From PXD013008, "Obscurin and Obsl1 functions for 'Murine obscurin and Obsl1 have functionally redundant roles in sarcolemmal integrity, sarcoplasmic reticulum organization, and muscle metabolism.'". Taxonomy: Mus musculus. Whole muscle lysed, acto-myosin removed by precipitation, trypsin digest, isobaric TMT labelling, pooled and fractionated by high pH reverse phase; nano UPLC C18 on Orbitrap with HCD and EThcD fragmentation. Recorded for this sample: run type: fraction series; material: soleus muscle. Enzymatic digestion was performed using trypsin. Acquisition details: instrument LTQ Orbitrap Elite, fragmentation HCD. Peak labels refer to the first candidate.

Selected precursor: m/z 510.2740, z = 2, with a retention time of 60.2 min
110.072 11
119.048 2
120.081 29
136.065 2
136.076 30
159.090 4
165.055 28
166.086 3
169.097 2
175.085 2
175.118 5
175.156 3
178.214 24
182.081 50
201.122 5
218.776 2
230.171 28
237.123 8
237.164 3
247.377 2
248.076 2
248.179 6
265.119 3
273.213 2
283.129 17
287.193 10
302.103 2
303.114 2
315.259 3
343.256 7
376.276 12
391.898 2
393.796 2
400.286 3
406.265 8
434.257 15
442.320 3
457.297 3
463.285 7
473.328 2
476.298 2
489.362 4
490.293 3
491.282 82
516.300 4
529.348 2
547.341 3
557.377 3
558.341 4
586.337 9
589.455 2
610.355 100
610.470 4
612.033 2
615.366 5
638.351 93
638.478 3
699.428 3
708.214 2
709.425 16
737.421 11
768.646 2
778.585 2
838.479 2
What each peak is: [(120.081, "immonium F"), (136.076, "immonium Y"), (182.081, "y1"), (201.122, "internal-VT"), (230.171, "cleaved tag"), (265.119, "y2-H2O"), (283.129, "y2"), (287.193, "b1"), (406.265, "a2"), (434.257, "b2"), (463.285, "a3"), (491.282, "b3"), (610.355, "a4"), (638.351, "b4"), (709.425, "a5"), (737.421, "b5"), (838.479, "b6")]
Candidate: (tmt)-GFGFVTY (high)
Modifications: a TMT 6/10/11-plex tag on the N-terminus
Chemical formula: C48[13C]4H71N8[15N]O12
Monoisotopic mass: 1018.5327 Da
Share of listed intensity explained: 71%
Backbone bonds with an ion: 6 of 6
Precursor neutral mass: 1018.533 Da
Residues the ladder does not order: none